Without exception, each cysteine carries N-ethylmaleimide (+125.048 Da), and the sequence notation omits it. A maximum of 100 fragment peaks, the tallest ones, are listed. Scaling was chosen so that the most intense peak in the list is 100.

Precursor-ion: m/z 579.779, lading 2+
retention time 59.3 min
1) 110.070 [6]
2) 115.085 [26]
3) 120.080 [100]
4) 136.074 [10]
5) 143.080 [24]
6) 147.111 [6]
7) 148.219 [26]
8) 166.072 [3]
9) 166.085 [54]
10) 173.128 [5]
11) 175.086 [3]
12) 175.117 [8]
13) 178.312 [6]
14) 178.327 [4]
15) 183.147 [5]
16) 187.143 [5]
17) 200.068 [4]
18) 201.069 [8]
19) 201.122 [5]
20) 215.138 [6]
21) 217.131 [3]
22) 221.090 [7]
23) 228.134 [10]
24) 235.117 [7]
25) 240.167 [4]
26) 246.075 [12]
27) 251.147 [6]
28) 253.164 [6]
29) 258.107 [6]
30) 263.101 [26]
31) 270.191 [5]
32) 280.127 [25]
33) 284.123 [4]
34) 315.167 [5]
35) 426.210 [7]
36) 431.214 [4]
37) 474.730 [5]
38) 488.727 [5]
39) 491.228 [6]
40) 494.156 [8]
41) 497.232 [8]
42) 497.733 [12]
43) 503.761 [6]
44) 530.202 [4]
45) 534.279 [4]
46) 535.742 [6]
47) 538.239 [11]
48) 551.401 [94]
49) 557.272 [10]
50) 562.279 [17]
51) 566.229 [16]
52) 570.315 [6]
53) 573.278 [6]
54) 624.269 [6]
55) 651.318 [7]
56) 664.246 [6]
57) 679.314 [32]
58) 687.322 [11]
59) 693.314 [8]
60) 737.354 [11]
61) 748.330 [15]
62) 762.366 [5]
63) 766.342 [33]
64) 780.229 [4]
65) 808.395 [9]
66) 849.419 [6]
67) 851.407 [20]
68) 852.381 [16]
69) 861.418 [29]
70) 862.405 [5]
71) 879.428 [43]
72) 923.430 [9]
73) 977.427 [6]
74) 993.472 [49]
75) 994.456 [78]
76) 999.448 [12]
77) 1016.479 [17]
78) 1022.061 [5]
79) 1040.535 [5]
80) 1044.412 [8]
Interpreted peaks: 110.070 = H immonium, 115.085 = a2, 120.080 = F immonium, 143.080 = b2, 166.085 = y1, 173.128 = IS-CO internal, 201.122 = IS internal, 228.134 = LN internal, 251.147 = HI internal, 258.107 = b3, 263.101 = y2-NH3, 280.127 = y2, 315.167 = SLN internal, 431.214 = b9-H2O++, 488.727 = b10-NH3++, 497.232 = b10++, 535.742 = y10-NH3++, 566.229 = b6, 651.318 = a7, 679.314 = b7, 748.330 = b8-H2O, 766.342 = b8, 861.418 = b9-H2O, 862.405 = b9-NH3, 879.428 = b9, 993.472 = b10, 999.448 = y9-NH3, 1016.479 = y9
Suggested sequence: AADGNHISLNF
Conf.: secure, 99%
PTMs: none
Elemental formula: C50H75N15O17
Theoretical neutral mass: 1157.5465 Da
Explained intensity: 51%

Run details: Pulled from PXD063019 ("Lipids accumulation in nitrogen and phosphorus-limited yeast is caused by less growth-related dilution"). The study's record names Yarrowia lipolytica and Rhodotorula toruloides. Recorded for this sample: strain: IFO0880; material: cells; method: label-free data-dependent acquisition, Orbitrap Fusion Lumos. Protease: trypsin. Note that fragmentation was by HCD.